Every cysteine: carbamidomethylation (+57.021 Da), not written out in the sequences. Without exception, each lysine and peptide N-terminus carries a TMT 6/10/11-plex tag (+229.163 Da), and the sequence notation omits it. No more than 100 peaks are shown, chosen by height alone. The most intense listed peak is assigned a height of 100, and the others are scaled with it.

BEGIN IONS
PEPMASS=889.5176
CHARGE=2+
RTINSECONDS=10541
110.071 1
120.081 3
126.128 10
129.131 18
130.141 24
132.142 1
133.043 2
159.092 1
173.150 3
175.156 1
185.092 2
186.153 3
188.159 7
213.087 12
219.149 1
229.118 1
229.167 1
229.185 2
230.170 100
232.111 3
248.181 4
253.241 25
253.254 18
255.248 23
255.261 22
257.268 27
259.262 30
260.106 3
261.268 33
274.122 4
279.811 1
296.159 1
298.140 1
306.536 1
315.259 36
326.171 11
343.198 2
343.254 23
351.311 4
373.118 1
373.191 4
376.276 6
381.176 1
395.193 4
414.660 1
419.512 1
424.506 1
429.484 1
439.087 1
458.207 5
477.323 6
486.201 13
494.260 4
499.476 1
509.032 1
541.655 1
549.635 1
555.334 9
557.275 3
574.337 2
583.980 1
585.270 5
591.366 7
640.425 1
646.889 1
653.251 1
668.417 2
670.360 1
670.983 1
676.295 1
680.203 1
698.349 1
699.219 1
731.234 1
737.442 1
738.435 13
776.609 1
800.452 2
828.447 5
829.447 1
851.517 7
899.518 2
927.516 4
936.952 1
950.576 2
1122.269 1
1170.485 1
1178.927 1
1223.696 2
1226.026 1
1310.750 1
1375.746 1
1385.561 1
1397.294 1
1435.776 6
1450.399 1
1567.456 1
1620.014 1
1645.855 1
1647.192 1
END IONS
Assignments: 120.081 = F immonium; 126.128 = reporter; 129.131 = reporter; 130.141 = reporter; 133.043 = C(cam) immonium; 230.170 = cleaved tag; 315.259 = a1; 326.171 = int. PDL; 343.254 = b1; 373.191 = int. LCV; 376.276 = y1; 477.323 = y2; 486.201 = int. PDLC; 555.334 = b3; 574.337 = y3-NH3; 585.270 = int. PDLCV; 591.366 = y3; 640.425 = a4; 668.417 = b4; 698.349 = int. PDLCVI; 738.435 = y4; 800.452 = a5; 828.447 = b5; 829.447 = b5 13C; 851.517 = y5; 899.518 = a6; 927.516 = b6; 1223.696 = y8; 1435.776 = y10
Sequences that fit:
- IPDLCVIFNTK [confident]
PTMs: only the fixed ones
Monoisotopic mass: 1777.0214 Da
Intensity explained: 53%
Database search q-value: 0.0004
Protein: Small ribosomal subunit protein uS2m (MGAL_10B036326, A0A8B6HTW9)
Species: Mytilus galloprovincialis
Precursor neutral mass: 1777.021 Da

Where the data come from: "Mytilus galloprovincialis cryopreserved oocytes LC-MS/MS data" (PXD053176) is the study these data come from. The biological material was derived from Mytilus galloprovincialis. Sample details: material: oocytes; multiplexed conditions: seawater control, DMSO 1.5 M, ethylene glycol 1.5 M, each cryoprotectant with flash freezing or monitored slow freezing; fraction: 8. Protease: trypsin. The spectra were recorded on LTQ Orbitrap Elite.